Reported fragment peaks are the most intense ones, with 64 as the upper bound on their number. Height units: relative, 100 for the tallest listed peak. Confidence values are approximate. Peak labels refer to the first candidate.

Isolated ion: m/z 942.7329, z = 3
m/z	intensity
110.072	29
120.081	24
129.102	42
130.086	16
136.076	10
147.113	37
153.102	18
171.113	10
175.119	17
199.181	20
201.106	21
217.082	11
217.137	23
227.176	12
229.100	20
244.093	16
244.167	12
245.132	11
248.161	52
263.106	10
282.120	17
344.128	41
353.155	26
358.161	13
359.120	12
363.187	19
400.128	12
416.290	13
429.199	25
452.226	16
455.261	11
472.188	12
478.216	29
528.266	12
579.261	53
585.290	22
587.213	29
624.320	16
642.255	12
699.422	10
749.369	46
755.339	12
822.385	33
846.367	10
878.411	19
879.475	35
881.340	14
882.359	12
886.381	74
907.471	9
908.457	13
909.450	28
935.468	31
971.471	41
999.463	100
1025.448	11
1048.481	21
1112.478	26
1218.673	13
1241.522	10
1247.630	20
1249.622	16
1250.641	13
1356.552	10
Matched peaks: 110.072 (imm(H)) | 129.102 (y1-H2O) | 130.086 (y1-NH3) | 147.113 (y1) | 171.113 (int(GL)) | 199.181 (int(LL-CO)) | 201.106 (int(PM-CO)) | 217.082 (int(ES)) | 217.137 (a2) | 227.176 (int(LL)) | 229.100 (int(PM)) | 244.093 (int(DQ)) | 245.132 (b2) | 248.161 (y2) | 344.128 (int(PMD)) | 359.120 (int(DQD)) | 363.187 (y3) | 400.128 (int(HM[Oxidation]D)) | 472.188 (int(PMDQ)) | 478.216 (y4) | 579.261 (y5) | 587.213 (int(PMDQD)) | 624.320 (b5) | 749.369 (y7) | 822.385 (b7-CH4SO) | 878.411 (y8) | 886.381 (b7) | 935.468 (b8-CH4SO) | 971.471 (a8) | 999.463 (b8) | 1025.448 (y9) | 1048.481 (y10-CH4SO) | 1112.478 (y10) | 1241.522 (y11) | 1356.552 (y12)
Possible peptides:
1) MLLEHM[Oxidation]DIPMDQDESM[Oxidation]EGLTDDTK: very high, 99%
PTMs: oxidation on M6 and oxidation on M16
Chemical formula: C114H184N28O47S4
Precursor error: +0.6 ppm
Intensity explained: 68%
Backbone bonds with an ion: 15 of 23
Measured neutral mass: 2825.177 Da
Residues whose order the peaks leave open: M1-L2, L3-H5, M6-D7, P9-Q12, G18-L19

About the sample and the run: Organisms in this study: Spodoptera frugiperda and Trichoplusia ni. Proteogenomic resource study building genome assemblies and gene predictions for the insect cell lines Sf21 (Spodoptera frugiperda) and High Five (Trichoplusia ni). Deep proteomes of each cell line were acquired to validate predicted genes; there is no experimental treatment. Sample details: strain: Sf21; material: cells; extract: tryptic peptides, high pH reversed-phase prefractionated; method: MaxQuant Andromeda peak list, HCD FTMS. The proteins had been digested by trypsin. Processing: isotope clusters collapsed and converted to charge 1; other peaks left as measured.